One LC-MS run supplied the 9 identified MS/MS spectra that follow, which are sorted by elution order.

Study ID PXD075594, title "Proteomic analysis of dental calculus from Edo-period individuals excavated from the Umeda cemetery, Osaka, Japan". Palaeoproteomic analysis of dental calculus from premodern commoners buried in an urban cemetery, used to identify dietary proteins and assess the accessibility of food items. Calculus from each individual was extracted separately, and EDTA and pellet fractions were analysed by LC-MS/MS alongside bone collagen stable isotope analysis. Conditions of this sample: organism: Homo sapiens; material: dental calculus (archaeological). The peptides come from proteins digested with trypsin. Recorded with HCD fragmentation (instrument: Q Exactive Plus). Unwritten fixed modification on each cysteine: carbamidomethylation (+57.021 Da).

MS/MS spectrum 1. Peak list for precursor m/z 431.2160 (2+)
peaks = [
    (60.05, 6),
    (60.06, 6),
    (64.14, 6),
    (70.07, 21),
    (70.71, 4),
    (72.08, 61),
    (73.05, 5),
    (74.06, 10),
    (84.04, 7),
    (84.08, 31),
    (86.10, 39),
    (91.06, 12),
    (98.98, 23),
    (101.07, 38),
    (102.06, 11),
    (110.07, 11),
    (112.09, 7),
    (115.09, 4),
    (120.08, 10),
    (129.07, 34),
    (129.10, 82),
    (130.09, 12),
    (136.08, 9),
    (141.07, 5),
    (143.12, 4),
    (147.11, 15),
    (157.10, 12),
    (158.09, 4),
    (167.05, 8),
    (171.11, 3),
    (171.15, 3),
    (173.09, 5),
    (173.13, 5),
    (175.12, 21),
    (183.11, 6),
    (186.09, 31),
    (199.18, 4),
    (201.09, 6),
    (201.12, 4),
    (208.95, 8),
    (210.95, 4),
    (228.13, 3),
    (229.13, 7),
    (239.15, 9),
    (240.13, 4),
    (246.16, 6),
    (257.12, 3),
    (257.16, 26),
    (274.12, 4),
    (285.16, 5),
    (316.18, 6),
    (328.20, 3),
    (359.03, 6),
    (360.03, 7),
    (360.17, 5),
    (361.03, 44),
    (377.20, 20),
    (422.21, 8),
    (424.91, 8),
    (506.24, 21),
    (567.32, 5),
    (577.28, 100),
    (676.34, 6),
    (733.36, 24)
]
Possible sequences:
- GAGVAEMAR (prob. 0.99)
Fragment ions: imm V = 72.08, imm E-H2O = 84.04, a2 = 101.07, imm E = 102.06, imm R-NH3 = 112.09, b2 = 129.07, internal-GV-CO = 129.10, internal-VA-CO = 143.12, internal-GV = 157.10, a3 = 158.09, internal-VA = 171.11, internal-AE-CO = 173.09, y1 = 175.12, b3 = 186.09, internal-AE = 201.09, internal-AGV = 228.13, y2-NH3 = 229.13, y2 = 246.16, a4 = 257.16, b4 = 285.16, y3-NH3 = 360.17, y3 = 377.20, prec-H2O++ = 422.21, y4 = 506.24, y5 = 577.28, y6 = 676.34, y7 = 733.36

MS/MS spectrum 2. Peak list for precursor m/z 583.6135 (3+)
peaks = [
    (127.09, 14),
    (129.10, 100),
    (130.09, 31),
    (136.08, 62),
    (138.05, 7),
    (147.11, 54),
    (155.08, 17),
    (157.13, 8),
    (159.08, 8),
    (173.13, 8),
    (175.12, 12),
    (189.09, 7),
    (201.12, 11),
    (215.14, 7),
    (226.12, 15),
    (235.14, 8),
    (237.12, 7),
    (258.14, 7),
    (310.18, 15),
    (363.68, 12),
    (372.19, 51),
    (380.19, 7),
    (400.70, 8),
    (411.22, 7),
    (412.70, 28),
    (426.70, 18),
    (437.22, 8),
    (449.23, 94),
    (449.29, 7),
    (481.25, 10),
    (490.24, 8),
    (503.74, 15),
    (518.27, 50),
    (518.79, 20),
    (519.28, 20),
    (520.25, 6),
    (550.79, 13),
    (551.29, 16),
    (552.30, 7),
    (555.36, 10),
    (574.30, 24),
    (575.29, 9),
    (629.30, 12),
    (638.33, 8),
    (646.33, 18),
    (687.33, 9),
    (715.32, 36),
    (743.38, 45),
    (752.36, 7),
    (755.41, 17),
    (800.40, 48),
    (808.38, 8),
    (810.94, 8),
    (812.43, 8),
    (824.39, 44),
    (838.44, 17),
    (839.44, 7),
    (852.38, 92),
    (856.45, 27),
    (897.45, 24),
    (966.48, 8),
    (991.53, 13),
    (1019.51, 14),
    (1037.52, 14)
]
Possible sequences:
- YRMTYHPGPQGGAASR (prob. 0.90)
Fragment ions: internal-PG-CO = 127.09, imm Y = 136.08, internal-PG = 155.08, internal-AS = 159.08, y1 = 175.12, internal-PQ = 226.12, y8-NH3++ = 363.68, y8++ = 372.19, internal-PGPQ = 380.19, y9++ = 400.70, b6++ = 426.70, internal-PGPQG = 437.22, y10++ = 449.23, b8++ = 503.74, y6 = 518.27, y7-NH3 = 629.30, y7 = 646.33, a5 = 687.33, b5 = 715.32, y8 = 743.38, y9 = 800.40, a6 = 824.39, b6 = 852.38, y10 = 897.45

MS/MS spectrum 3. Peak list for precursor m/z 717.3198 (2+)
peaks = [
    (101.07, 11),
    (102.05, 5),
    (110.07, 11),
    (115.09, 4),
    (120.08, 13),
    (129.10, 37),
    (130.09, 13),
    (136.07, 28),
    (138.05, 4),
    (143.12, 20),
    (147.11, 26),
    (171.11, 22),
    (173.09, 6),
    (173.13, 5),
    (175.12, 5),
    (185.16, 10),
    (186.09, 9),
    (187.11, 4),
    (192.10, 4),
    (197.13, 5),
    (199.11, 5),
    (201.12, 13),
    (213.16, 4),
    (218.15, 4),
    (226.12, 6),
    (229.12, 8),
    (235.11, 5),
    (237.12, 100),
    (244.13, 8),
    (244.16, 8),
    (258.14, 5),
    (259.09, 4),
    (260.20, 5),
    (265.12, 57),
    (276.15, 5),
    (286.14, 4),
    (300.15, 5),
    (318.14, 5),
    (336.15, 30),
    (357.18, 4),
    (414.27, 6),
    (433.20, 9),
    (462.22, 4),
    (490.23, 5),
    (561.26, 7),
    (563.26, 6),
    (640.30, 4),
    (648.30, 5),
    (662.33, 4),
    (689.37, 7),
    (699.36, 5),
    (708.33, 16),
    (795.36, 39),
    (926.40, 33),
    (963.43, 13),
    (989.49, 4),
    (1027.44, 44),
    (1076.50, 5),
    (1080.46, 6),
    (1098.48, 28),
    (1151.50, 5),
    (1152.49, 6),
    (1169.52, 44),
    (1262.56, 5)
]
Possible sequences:
- TYAATMSFQREE (prob. 0.99)
Fragment ions: imm Q = 101.07, imm E = 102.05, imm F = 120.08, imm Y = 136.07, internal-AT = 173.09, internal-AAT-H2O = 226.12, internal-YA = 235.11, a2 = 237.12, internal-AAT = 244.13, y2-H2O = 259.09, b2 = 265.12, b3-H2O = 318.14, b3 = 336.15, y3 = 433.20, b5-H2O = 490.23, y4 = 561.26, y5 = 708.33, y6 = 795.36, y7 = 926.40, y8 = 1027.44, y9 = 1098.48, y10-H2O = 1151.50, y10-NH3 = 1152.49, y10 = 1169.52

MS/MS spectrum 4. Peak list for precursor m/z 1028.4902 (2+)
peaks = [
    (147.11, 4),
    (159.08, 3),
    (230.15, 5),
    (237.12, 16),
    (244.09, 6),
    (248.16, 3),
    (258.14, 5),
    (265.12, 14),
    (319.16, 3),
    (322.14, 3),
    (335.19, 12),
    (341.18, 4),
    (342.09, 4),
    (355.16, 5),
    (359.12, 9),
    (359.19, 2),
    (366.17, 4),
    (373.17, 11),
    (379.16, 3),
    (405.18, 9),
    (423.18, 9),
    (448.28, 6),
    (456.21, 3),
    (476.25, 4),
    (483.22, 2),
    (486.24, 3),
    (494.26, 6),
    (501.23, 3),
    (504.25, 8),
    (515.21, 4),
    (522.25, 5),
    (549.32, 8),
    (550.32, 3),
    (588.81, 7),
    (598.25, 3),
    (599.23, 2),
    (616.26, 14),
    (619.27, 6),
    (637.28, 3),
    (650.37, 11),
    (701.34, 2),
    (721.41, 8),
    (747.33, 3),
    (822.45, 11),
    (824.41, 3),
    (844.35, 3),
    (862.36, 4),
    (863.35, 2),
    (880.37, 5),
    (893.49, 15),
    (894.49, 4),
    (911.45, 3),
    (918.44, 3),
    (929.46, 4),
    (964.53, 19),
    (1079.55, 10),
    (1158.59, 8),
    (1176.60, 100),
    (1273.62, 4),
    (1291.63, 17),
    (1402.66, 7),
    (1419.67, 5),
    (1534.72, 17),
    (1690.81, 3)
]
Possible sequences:
- TYTGVDQDPDAATATTLSTK (prob. 0.99)
Fragment ions: y1 = 147.11, internal-TG = 159.08, y2-H2O = 230.15, a2 = 237.12, internal-DQ = 244.09, y2 = 248.16, internal-TGV = 258.14, b2 = 265.12, internal-YTG = 322.14, y3 = 335.19, internal-PDAA = 355.16, internal-DQD = 359.12, b3 = 366.17, internal-TGVD = 373.17, b4-H2O = 405.18, b4 = 423.18, y4 = 448.28, internal-PDAAT = 456.21, a5 = 494.26, b5-H2O = 504.25, b5 = 522.25, y5 = 549.32, y12++ = 588.81, b6-H2O = 619.27, b6 = 637.28, y6 = 650.37, y14-H2O++ = 701.34, y7 = 721.41, b7-H2O = 747.33, y8 = 822.45, b8-H2O = 862.36, b8-NH3 = 863.35, b8 = 880.37, y9 = 893.49, y10 = 964.53, y11 = 1079.55, y12-H2O = 1158.59, y12 = 1176.60, y13-H2O = 1273.62, y13 = 1291.63, y14-NH3 = 1402.66, y14 = 1419.67, y15 = 1534.72, y17 = 1690.81

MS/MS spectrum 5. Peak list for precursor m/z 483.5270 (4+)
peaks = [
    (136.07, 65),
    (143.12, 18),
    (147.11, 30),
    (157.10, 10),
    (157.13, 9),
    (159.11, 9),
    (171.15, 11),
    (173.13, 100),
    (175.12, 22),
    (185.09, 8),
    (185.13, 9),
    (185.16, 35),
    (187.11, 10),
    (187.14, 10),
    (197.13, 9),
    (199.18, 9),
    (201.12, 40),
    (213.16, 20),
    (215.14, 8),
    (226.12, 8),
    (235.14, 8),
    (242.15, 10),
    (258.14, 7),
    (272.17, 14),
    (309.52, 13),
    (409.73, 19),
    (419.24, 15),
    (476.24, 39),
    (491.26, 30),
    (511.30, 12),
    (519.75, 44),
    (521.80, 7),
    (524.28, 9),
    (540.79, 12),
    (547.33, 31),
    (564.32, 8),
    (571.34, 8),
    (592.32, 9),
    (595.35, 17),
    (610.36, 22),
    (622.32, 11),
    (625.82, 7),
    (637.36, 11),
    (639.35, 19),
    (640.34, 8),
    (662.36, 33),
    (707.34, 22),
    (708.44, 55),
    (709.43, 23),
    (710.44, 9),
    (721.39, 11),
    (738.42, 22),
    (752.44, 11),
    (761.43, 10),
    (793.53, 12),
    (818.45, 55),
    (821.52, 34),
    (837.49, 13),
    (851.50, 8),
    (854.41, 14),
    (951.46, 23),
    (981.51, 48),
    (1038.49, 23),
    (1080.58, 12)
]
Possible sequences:
- LQTRGPVVVYGVDKFPR (prob. 0.99)
Fragment ions: imm Y = 136.07, y1 = 175.12, b2 = 242.15, y2 = 272.17, y7++ = 409.73, y3 = 419.24, y8++ = 491.26, y9++ = 540.79, y4 = 547.33, y5 = 662.36, b7 = 752.44, y6 = 761.43, y7 = 818.45, b8 = 851.50, y8 = 981.51, y9 = 1080.58
Likely also present: TVLVSPFDRSAMK (3+), giving y1 = 147.11, b2 = 201.12, y5 = 592.32, y6 = 707.34, y7 = 854.41, y8 = 951.46, y9 = 1038.49

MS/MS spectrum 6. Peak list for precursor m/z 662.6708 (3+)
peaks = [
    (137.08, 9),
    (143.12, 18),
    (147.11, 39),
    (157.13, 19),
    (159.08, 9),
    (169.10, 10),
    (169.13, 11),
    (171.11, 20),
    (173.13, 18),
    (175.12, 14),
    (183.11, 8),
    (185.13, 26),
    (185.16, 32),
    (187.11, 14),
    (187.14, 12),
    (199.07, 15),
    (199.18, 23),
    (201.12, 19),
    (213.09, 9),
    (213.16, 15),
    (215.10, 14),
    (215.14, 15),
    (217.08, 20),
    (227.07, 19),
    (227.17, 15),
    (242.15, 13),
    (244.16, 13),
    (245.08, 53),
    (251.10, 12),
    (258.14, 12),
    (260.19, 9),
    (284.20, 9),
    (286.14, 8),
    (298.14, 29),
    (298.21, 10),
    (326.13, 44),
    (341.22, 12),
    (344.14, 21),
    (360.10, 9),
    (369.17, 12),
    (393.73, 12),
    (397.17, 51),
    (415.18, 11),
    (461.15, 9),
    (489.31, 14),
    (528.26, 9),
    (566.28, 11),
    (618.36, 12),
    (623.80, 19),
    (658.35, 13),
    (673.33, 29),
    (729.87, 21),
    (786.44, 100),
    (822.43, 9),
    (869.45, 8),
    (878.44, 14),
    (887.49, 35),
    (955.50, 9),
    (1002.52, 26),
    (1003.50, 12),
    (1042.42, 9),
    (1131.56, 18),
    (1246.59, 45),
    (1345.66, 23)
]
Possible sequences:
- EDVALIVDEDTPAESVRK (prob. 0.99)
Fragment ions: internal-VA-CO = 143.12, y1 = 147.11, internal-AL-CO = 157.13, internal-PA = 169.10, internal-VA = 171.11, internal-AL = 185.13, internal-IV-CO = 185.16, internal-SV = 187.11, internal-LI-CO = 199.18, internal-IV = 213.16, internal-DV = 215.10, a2 = 217.08, b2-H2O = 227.07, internal-LI = 227.17, b2 = 245.08, internal-VAL = 284.20, internal-DVA = 286.14, internal-PAE = 298.14, internal-ALI = 298.21, b3-H2O = 326.13, b3 = 344.14, internal-DED = 360.10, y7++ = 393.73, b4-H2O = 397.17, b4 = 415.18, internal-DEDT = 461.15, y4 = 489.31, b5 = 528.26, y10++ = 566.28, y5 = 618.36, y11++ = 623.80, y12++ = 673.33, y13++ = 729.87, y7 = 786.44, y8 = 887.49, y9 = 1002.52, y10 = 1131.56, y11 = 1246.59, y12 = 1345.66

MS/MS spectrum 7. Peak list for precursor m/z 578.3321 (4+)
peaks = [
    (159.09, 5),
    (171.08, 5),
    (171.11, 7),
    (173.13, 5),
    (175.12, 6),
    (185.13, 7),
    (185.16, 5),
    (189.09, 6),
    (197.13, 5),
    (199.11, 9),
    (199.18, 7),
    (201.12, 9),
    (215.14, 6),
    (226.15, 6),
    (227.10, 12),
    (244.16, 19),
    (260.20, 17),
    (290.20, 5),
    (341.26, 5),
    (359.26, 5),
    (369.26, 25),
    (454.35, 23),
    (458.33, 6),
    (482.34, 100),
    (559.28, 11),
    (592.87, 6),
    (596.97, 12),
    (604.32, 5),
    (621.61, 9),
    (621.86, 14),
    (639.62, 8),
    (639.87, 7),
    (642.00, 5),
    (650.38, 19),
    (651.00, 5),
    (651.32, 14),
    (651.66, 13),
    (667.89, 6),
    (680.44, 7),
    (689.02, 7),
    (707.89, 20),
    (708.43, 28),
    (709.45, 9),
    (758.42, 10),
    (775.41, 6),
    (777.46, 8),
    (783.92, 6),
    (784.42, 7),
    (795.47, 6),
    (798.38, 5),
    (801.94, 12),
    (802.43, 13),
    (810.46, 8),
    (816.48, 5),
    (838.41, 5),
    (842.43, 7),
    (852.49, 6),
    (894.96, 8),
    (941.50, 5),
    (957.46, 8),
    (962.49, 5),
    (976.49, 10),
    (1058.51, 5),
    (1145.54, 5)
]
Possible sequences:
- RIVLPESTDDRVLTAADVVLK (prob. 0.99)
Fragment ions: internal-ST-H2O = 171.08, internal-ST = 189.09, internal-LT-H2O = 197.13, internal-PE-CO = 199.11, internal-LT = 215.14, internal-PE = 227.10, y2 = 260.20, b5++ = 290.20, a3 = 341.26, y3 = 359.26, b3 = 369.26, a4 = 454.35, y4 = 458.33, b4 = 482.34, y11++ = 592.87, y12++ = 650.38, y13++ = 707.89, y14++ = 758.42, b7-H2O = 777.46, b7 = 795.47, y15++ = 801.94, y15++ 13C = 802.43, y8 = 816.48

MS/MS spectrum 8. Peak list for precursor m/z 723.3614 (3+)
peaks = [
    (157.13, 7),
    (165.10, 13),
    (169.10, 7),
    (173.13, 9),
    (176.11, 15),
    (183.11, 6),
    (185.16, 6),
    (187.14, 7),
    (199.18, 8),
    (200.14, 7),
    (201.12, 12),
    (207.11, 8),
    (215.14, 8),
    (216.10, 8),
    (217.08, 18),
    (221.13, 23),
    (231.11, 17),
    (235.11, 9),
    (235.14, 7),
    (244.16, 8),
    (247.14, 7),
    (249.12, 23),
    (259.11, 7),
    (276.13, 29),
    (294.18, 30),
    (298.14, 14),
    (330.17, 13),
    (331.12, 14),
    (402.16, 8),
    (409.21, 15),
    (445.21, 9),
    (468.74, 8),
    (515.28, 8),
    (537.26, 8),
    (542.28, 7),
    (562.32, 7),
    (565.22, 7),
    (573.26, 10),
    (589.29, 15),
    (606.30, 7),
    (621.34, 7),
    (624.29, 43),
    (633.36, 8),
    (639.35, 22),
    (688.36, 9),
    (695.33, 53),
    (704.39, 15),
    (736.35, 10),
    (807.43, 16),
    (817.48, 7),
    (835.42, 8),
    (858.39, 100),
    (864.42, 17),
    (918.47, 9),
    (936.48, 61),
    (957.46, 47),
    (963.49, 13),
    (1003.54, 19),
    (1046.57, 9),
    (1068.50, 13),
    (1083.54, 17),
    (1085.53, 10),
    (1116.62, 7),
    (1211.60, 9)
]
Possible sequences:
- FTVKYPAEFQVYASQDFK (prob. 0.99)
Fragment ions: internal-PA = 169.10, internal-TV-CO = 173.13, internal-TV-H2O = 183.11, internal-TV = 201.12, internal-YA-CO = 207.11, internal-SQ = 216.10, a2 = 221.13, b2-H2O = 231.11, internal-YA = 235.11, b2 = 249.12, internal-FQ = 276.13, y2 = 294.18, internal-PAE = 298.14, internal-SQD = 331.12, internal-ASQD = 402.16, y3 = 409.21, internal-PAEF = 445.21, b8++ = 468.74, y4 = 537.26, b9++ = 542.28, internal-PAEFQ = 573.26, b5-H2O = 621.34, y5 = 624.29, b5 = 639.35, y6 = 695.33, b7 = 807.43, y7 = 858.39, b8-H2O = 918.47, b8 = 936.48, y8 = 957.46, y9-NH3 = 1068.50, b9 = 1083.54, b10 = 1211.60

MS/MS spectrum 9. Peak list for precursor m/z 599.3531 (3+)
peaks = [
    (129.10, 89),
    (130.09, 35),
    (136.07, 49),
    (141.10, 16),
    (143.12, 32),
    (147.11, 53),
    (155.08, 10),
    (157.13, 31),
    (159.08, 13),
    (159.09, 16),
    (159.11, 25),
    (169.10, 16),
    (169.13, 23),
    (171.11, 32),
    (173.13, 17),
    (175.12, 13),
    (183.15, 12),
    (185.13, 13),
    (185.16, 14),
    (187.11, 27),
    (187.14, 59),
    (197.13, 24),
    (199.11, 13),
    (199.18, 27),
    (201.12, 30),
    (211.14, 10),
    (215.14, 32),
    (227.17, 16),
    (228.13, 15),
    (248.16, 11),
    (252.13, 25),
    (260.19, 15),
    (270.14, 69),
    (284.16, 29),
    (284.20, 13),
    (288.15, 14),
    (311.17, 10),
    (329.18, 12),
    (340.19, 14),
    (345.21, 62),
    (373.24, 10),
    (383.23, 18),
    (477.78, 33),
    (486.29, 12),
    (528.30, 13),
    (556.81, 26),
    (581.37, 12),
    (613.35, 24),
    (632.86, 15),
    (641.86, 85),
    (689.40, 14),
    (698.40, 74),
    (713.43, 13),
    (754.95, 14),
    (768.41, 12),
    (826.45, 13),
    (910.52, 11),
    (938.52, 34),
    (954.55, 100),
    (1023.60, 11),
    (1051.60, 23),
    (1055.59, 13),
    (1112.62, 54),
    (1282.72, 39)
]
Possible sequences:
- VSTIIGLGTPWRGLPTK (prob. 0.99)
Fragment ions: y1-H2O = 129.10, y1-NH3 = 130.09, internal-IG-CO = 143.12, y1 = 147.11, internal-GT = 159.08, imm W = 159.09, a2 = 159.11, b2-H2O = 169.10, internal-IG = 171.11, internal-LP-CO = 183.15, b2 = 187.11, internal-TI-CO = 187.14, internal-TI-H2O = 197.13, internal-TP = 199.11, internal-II-CO = 199.18, internal-LP = 211.14, internal-TI = 215.14, internal-II = 227.17, internal-GLG = 228.13, y2 = 248.16, b3-H2O = 270.14, internal-IIG = 284.20, b3 = 288.15, internal-GLGT = 329.18, y3 = 345.21, b4-H2O = 383.23, y8++ = 477.78, y9++ = 528.30, y10++ = 556.81, y11++ = 613.35, b12-NH3++ = 632.86, y12++ = 641.86, y13-H2O++ = 689.40, y13++ = 698.40, y14++ = 754.95, y8 = 954.55, y9 = 1055.59, y10 = 1112.62, y12 = 1282.72